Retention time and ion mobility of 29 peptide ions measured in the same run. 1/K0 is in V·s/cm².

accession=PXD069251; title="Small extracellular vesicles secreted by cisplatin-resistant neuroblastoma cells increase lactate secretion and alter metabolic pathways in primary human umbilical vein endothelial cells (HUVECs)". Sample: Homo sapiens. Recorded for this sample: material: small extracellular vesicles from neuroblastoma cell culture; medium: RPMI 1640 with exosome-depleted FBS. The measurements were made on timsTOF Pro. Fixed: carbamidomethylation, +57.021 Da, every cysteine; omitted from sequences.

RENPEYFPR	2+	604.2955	14.6	0.900
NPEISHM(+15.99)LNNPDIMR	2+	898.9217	23.8	1.109
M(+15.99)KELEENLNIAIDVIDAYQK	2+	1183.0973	48.2	1.288
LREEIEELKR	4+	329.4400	14.5	0.691
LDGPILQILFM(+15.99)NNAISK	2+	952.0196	56.6	1.144
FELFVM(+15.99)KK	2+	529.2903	24.7	0.876
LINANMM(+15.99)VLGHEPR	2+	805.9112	26.2	1.130
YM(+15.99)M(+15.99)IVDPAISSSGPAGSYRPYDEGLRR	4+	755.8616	30.5	0.958
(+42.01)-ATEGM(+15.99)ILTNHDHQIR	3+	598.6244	21.2	0.866
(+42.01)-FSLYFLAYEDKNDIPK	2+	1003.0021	54.1	1.254
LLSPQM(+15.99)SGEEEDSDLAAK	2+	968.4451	23.2	1.146
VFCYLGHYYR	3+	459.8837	26.0	0.785
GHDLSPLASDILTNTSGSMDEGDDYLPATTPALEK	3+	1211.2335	47.2	1.139
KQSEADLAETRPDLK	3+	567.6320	15.1	0.846
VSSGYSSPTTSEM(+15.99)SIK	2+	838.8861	16.2	1.090
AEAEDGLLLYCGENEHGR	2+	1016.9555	27.2	1.235
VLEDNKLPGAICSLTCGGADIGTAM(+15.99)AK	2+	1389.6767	37.9	1.316
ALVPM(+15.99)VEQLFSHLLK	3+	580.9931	56.2	0.852
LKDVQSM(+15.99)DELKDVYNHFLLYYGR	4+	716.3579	43.1	0.972
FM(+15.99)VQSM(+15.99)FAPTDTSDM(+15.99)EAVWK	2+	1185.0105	37.4	1.273
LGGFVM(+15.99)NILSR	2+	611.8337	38.6	0.935
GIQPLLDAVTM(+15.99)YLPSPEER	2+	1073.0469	57.0	1.220
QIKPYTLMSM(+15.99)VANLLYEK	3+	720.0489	53.1	1.017
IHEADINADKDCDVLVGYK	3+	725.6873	24.4	0.894
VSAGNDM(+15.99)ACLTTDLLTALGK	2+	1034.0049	49.8	1.207
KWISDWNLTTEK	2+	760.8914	31.6	1.026
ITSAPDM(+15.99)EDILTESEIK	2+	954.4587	33.5	1.134
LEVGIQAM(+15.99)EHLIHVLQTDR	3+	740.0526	37.8	0.951
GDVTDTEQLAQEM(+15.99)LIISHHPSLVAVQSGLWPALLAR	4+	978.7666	53.2	1.056